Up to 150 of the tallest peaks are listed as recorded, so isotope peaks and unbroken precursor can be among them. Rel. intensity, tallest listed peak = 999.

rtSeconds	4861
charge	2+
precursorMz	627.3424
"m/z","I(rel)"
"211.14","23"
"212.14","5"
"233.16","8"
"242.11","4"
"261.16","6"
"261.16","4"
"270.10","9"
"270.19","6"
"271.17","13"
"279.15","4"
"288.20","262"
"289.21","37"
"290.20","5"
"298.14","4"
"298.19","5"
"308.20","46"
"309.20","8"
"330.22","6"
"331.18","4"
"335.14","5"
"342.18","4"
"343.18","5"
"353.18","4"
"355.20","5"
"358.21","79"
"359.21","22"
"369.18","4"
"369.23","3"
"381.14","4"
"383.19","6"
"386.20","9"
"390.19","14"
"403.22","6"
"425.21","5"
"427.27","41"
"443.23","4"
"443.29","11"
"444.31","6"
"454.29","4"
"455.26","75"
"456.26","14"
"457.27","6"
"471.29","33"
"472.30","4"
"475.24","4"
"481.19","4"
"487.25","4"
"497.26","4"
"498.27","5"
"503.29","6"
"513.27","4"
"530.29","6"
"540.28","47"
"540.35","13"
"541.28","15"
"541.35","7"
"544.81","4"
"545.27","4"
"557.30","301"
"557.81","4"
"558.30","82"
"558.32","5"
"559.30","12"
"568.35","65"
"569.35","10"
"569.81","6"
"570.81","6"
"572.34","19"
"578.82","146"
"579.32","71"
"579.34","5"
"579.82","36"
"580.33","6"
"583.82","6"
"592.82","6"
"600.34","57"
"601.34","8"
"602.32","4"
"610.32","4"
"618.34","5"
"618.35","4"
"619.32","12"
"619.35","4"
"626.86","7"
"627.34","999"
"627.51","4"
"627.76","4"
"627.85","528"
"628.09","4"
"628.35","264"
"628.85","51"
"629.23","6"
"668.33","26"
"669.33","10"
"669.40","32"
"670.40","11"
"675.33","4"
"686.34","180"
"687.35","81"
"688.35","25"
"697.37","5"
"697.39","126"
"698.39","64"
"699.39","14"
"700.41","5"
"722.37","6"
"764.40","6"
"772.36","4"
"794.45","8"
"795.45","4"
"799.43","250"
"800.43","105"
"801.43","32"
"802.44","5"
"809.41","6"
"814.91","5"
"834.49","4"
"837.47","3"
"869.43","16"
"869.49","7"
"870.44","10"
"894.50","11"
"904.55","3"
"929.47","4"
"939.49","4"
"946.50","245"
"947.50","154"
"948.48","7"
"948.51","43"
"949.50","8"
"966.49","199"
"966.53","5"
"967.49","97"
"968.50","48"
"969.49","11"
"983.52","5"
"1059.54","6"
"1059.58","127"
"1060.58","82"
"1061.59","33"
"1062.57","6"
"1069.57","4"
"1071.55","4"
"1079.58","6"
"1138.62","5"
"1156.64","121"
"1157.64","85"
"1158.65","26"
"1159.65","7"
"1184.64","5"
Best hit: PPLFLEPGDLR
P(correct): 99%
Could also be: none close
Modified residues: none; Chemical formula: C59H92N14O16; Monoisotopic mass: 1252.6816 Da; Precursor mass error: -9.0 ppm; Organism: Homo sapiens; Neutral mass: 1252.670 Da; Peptide ends: one end was not made by the enzyme; Order taken from the database: G8-D9
Marked peaks:
int. PL	211.14
int. PL M+1	212.14
y2-NH3	271.17
y5++	279.15
y2	288.20
y2 M+1	289.21
b3	308.20
b3 M+1	309.20
int. PLF	358.21
int. PLF M+1	359.21
int. PGDL	383.19
y3-NH3	386.20
a4	427.27
y4-NH3	443.23
b4	455.26
b4 M+1	456.26
b4 M+2	457.27
int. PLFL	471.29
int. PLFL M+1	472.30
int. FLEP	487.25
y9++	530.29
y5-NH3	540.28
a5	540.35
a5 M+1	541.35
y5	557.30
y5 M+1	558.30
y5 M+2	559.30
b5	568.35
b5 M+1	569.35
y10-H2O++	569.81
y10++	578.82
y10++ M+1	579.32
y10++ M+2	579.82
y10++ M+3	580.33
int. PLFLE	600.34
int. PLFLE M+1	601.34
precursor-H2O++	618.34
precursor++	627.34
precursor++ M+1	627.85
precursor++ M+2	628.35
precursor++ M+3	628.85
y6-H2O	668.33
y6-H2O M+1	669.33
a6	669.40
a6 M+1	670.40
y6	686.34
y6 M+1	687.35
y6 M+2	688.35
b6	697.39
b6 M+1	698.39
b6 M+2	699.39
b7	794.45
b7 M+1	795.45
y7	799.43
y7 M+1	800.43
y7 M+2	801.43
y7 M+3	802.44
y8-NH3	929.47
y8	946.50
y8 M+1	947.50
b9-H2O	948.48
y8 M+2	948.51
y8 M+3	949.50
b9	966.49
b9 M+1	967.49
b9 M+2	968.50
y9	1059.58
y9 M+1	1060.58
y9 M+2	1061.59
b10	1079.58
y10-H2O	1138.62
y10	1156.64
y10 M+1	1157.64
y10 M+2	1158.65
y10 M+3	1159.65

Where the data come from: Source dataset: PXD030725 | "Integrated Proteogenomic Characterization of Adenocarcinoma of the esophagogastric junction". This sample is of Homo sapiens origin. Sample details: material: esophagogastric junction tissue. The proteins underwent trypsin digestion. Data were collected on autoflex.